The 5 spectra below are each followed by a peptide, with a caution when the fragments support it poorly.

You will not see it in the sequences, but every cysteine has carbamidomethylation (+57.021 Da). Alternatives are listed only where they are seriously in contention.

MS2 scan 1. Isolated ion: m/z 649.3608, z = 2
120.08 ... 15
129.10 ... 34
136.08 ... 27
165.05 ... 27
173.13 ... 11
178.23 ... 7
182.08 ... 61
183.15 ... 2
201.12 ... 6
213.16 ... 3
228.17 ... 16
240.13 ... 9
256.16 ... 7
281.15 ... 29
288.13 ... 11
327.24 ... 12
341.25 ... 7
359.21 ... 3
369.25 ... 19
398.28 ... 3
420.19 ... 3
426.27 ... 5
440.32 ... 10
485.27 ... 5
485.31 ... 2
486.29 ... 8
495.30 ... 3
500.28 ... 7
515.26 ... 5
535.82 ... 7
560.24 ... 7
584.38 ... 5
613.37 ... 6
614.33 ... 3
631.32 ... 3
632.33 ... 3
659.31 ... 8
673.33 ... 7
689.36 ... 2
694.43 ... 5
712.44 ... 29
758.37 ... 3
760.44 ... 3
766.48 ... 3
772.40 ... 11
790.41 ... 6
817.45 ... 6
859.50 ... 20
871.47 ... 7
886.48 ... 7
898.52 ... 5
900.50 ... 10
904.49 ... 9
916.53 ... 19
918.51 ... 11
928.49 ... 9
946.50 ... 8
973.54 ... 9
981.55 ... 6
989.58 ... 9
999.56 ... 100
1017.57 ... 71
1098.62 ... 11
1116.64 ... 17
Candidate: VKVLGSGAFGTVY
ID confidence: 99%
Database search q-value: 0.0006
Order not shown by the fragments: V1-K2, G5-S6, G7-A8
Ion assignments: y1 at 182.08; y2 at 281.15; b2 at 228.17; b3 at 327.24; b4 at 440.32; b6 at 584.38; b8 at 712.44; b9 at 859.50; b10 at 916.53; b11 at 1017.57; b12 at 1116.64; b8-H2O at 694.43; b10-H2O at 898.52; b11-H2O at 999.56; b11-H2O^2+ at 500.28; b12-H2O at 1098.62; a11 at 989.58; internal TV-CO at 173.13; internal TV at 201.12; internal VL at 213.16; internal KVL at 341.25; internal KVLG at 398.28; immonium F at 120.08; immonium Y at 136.08

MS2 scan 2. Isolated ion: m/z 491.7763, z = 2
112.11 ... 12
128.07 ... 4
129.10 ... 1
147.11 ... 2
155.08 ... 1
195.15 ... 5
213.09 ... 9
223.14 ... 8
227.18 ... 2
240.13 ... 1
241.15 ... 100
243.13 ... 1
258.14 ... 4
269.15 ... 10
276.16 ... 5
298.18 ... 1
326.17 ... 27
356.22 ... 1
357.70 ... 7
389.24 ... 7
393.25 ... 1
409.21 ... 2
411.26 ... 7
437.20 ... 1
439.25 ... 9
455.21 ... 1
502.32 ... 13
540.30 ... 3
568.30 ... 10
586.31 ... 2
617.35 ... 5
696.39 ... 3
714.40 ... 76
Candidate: [Delta:H(2)C(2)]-EIPDLLEK
ID confidence: 85%
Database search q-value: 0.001
Order not shown by the fragments: E1-I2
Ion assignments: y1 at 147.11; y2 at 276.16; y3 at 389.24; y4 at 502.32; y5 at 617.35; y6 at 714.40; y6^2+ at 357.70; b2 at 269.15; y1-H2O at 129.10; y2-H2O at 258.14; y6-H2O at 696.39; a1 at 128.07; a2 at 241.15; internal PD at 213.09; internal LL at 227.18; internal LE at 243.13; internal IPD at 326.17; internal LLE at 356.22; internal IPDL at 439.25; internal PDLLE at 568.30

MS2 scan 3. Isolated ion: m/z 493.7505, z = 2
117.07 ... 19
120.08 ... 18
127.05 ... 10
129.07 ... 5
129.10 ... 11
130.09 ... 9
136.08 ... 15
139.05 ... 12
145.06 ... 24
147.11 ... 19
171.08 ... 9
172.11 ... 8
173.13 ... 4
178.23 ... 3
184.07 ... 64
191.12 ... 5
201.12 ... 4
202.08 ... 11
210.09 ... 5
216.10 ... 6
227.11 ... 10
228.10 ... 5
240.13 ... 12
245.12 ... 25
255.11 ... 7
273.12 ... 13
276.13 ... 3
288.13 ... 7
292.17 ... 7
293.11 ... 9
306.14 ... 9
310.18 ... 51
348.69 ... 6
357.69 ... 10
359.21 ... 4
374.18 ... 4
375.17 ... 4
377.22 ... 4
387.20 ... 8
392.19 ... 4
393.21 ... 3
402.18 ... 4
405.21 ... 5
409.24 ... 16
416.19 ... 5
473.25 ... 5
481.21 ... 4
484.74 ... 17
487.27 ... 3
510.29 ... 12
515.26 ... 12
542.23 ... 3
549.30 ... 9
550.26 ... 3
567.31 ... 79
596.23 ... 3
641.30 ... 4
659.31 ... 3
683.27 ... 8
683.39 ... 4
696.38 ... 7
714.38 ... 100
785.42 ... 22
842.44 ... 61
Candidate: GSGAFGTVYK
ID confidence: 99%
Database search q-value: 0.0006
Order not shown by the fragments: G1-S2
Ion assignments: y1 at 147.11; y2 at 310.18; y3 at 409.24; y4 at 510.29; y5 at 567.31; y6 at 714.38; y6^2+ at 357.69; y7 at 785.42; y7^2+ at 393.21; y8 at 842.44; b2 at 145.06; b3 at 202.08; b4 at 273.12; y1-H2O at 129.10; y1-NH3 at 130.09; y2-H2O at 292.17; y5-H2O at 549.30; y6-H2O at 696.38; y6-H2O^2+ at 348.69; b2-H2O at 127.05; b3-H2O at 184.07; b4-H2O at 255.11; b5-H2O at 402.18; b8-H2O at 659.31; a2 at 117.07; a4 at 245.12; parent-H2O^2+ at 484.74; internal GA at 129.07; internal TV-CO at 173.13; internal TV at 201.12; internal SGA at 216.10; internal GAF at 276.13; internal FGT-H2O at 288.13; internal FGT at 306.14; internal FGTV at 405.21; immonium F at 120.08; immonium Y at 136.08

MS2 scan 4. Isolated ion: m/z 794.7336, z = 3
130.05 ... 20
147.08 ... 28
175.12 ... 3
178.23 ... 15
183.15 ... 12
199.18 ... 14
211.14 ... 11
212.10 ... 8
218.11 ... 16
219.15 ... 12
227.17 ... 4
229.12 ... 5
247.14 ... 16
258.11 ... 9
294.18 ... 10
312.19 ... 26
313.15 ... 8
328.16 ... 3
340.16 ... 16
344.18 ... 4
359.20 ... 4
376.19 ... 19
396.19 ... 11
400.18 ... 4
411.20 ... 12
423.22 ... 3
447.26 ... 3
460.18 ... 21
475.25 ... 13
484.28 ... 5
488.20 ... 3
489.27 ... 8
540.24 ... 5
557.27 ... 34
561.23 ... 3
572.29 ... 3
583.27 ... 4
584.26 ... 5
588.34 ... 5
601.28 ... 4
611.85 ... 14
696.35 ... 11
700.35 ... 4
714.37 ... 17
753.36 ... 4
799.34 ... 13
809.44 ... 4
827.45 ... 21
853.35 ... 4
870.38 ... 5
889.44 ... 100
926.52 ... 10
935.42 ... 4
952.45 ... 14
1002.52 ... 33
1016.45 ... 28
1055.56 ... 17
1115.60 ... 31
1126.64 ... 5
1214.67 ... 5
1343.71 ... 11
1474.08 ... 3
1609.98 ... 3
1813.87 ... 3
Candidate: LLQETELVEPLTPSGAM[Oxidation]PNQAQ
ID confidence: 85%
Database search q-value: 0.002
Order not shown by the fragments: Q3-E4, T5-E6, P10-T12, P13-M17, P18-Q20
Ion assignments: y1 at 147.08; y2 at 218.11; y5 at 557.27; y10 at 1016.45; b2 at 227.17; b4 at 484.28; b6 at 714.37; b7 at 827.45; b8 at 926.52; b9 at 1055.56; y1-NH3 at 130.05; y3-H2O at 328.16; y5-NH3 at 540.24; y10-CH4SO at 952.45; b6-H2O at 696.35; b7-H2O at 809.44; a2 at 199.18; internal PLT-H2O at 294.18; internal PLT at 312.19; internal PSGA at 313.15; internal PNQ at 340.16; internal TEL at 344.18; internal PNQA at 411.20; internal PSGAM[Oxidation] at 460.18; internal QETE at 488.20

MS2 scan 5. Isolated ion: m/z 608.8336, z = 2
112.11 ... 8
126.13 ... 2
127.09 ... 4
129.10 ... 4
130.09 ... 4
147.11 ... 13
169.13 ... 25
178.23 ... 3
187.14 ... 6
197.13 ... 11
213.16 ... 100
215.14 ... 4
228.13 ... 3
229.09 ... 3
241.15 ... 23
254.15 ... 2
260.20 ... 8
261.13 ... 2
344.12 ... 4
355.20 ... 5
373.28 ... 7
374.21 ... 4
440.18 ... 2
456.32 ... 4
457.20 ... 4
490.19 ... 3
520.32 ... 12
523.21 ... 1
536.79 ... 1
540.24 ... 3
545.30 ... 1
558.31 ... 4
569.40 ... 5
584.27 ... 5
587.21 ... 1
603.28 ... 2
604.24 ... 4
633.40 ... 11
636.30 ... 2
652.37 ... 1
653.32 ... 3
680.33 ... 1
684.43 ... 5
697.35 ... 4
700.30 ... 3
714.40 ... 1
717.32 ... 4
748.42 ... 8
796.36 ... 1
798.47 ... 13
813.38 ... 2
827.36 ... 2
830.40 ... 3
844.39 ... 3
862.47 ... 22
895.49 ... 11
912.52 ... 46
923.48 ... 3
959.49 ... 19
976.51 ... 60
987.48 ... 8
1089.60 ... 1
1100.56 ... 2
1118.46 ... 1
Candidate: [Delta:H(2)C(2)]-TLNNDIM[Oxidation]LIK
ID confidence: 75%
Ion assignments: y1 at 147.11; y2 at 260.20; y3 at 373.28; y4 at 520.32; y5 at 633.40; y6 at 748.42; y7 at 862.47; y8 at 976.51; y9 at 1089.60; y9^2+ at 545.30; b2 at 241.15; b3 at 355.20; b5 at 584.27; b6 at 697.35; b7 at 844.39; y1-H2O at 129.10; y1-NH3 at 130.09; y4-CH4SO at 456.32; y5-CH4SO at 569.40; y6-CH4SO at 684.43; y7-CH4SO at 798.47; y8-CH4SO at 912.52; y8-NH3 at 959.49; y9-NH3^2+ at 536.79; b6-NH3 at 680.33; b7-NH3 at 827.36; a2 at 213.16; internal LN at 228.13; internal NN at 229.09; internal IM[Oxidation] at 261.13; internal NND at 344.12; internal IM[Oxidation]L at 374.21; internal LNND at 457.20; internal NDIM[Oxidation] at 490.19

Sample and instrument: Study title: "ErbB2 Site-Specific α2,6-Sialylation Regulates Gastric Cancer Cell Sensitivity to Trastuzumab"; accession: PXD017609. The sample material stems from Homo sapiens. enzyme=trypsin. The spectra come from Orbitrap Fusion, and fragmentation was by HCD.